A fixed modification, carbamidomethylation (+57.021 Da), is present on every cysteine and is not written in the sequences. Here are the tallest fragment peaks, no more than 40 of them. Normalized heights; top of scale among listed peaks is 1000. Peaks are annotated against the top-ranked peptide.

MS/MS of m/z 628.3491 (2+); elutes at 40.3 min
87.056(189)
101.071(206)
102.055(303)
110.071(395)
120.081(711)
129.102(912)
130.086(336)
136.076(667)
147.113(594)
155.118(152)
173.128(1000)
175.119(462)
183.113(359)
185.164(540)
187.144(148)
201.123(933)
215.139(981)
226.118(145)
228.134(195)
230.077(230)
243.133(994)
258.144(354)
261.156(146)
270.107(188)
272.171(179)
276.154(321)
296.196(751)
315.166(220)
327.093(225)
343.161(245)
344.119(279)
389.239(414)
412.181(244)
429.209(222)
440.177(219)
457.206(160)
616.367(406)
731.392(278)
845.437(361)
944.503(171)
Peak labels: 147.11 = y1, 261.16 = y2, 243.13 = b2, 129.10 = y1-H2O, 130.09 = y1-NH3, 315.17 = y3-NH3, 215.14 = a2, 270.11 = int. PDG, 87.06 = N immonium, 102.06 = E immonium
Peptide call: LEIPDGSVLANK (0.90)
Modified residues: none
Calculated monoisotopic mass: 1254.6820 Da
Mass error: +1.3 ppm
Explained intensity: 31%
Backbone bonds with an ion: 3 of 11
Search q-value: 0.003
Order taken from the database: L1-E2, I3-A10

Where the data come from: For digestion, trypsin was used. Peptide fragmentation: HCD.